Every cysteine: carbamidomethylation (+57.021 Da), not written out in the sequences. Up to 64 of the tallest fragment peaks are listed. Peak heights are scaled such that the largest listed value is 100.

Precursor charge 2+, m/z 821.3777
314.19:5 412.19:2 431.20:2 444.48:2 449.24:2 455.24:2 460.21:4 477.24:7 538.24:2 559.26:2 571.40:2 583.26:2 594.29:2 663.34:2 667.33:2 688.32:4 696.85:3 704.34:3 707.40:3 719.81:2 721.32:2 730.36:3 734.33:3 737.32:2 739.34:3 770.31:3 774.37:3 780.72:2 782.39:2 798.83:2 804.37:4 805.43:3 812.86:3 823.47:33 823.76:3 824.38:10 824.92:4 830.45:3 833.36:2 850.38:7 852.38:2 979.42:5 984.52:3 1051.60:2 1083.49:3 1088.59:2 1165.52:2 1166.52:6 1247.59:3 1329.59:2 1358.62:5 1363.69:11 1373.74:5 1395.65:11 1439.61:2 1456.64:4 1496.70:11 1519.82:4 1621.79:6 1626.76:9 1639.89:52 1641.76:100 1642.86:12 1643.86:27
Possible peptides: {"GKQYWEYQFQHQ": "90%"}
Modified residues: none | Chemical formula: C77H100N20O21 | Precursor error: +2.2 ppm | Share of listed intensity explained: 14% | Bond coverage: 8 of 11 | Neutral mass: 1640.741 Da | Residues the ladder does not order: G1-K2, Y7-Q8, H11-Q12
Peaks accounted for: 314.19 [b3], 412.19 [y3], 460.21 [b4-NH3], 477.24 [b4], 559.26 [y4], 583.26 [y8++], 719.81 [y10-H2O++], 739.34 [b11-H2O++], 774.37 [b6-H2O], 812.86 [prec-NH3++], 833.36 [y6-NH3], 850.38 [y6], 979.42 [y7], 1083.49 [b8], 1165.52 [y8], 1358.62 [b10], 1439.61 [y10-NH3], 1456.64 [y10]

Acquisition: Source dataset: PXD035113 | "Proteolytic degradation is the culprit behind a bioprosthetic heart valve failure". The sample comes from Homo sapiens. Digestion was done with trypsin. Mass spectrometer: maXis.